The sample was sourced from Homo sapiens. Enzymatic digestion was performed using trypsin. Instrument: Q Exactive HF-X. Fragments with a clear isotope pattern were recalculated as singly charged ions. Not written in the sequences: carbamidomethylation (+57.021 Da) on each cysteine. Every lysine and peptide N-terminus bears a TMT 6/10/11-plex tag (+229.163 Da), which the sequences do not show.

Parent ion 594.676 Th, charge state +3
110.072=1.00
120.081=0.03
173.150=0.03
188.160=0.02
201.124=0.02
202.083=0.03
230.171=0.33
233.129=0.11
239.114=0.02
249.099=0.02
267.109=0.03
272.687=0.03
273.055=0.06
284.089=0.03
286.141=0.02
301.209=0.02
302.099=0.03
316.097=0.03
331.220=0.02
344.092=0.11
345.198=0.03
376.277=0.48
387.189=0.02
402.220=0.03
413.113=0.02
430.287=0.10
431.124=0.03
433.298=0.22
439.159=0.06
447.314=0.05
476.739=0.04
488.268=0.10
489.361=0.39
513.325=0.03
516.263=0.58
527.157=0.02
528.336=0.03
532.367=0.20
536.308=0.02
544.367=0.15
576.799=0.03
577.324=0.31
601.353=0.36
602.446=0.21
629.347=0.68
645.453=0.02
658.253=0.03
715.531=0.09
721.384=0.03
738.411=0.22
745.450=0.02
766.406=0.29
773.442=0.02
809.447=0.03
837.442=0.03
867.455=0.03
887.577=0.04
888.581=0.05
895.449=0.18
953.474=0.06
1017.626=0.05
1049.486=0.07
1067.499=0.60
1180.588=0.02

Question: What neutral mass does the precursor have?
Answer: From (m/z − 1.00728) × 3 we get 1781.006 Da.

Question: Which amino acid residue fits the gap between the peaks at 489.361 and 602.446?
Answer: Here the gap is 113.085, a match for leucine or isoleucine (L/I) with its residue mass of 113.084.

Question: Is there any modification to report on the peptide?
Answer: No, none.

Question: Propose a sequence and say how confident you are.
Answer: DGNLHEGDIILK
Estimated probability: 0.99

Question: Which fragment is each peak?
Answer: 110.072 [immonium H] | 230.171 [tag ion] | 239.114 [int. HE-CO] | 249.099 [int. HE-H2O] | 267.109 [int. HE] | 284.089 [int. EGD-H2O] | 286.141 [int. GDI] | 302.099 [int. EGD] | 345.198 [b1] | 376.277 [y1] | 402.220 [b2] | 439.159 [int. HEGD] | 476.739 [b7++] | 488.268 [a3] | 489.361 [y2] | 516.263 [b3] | 601.353 [a4] | 602.446 [y3] | 629.347 [b4] | 715.531 [y4] | 738.411 [a5] | 766.406 [b5] | 867.455 [a6] | 887.577 [y6] | 895.449 [b6] | 1049.486 [b8-H2O] | 1067.499 [b8] | 1180.588 [b9]

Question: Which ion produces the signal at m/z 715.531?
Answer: Peak at m/z 715.531, assigned y4: the last 4 residues (IILK), charge 1+.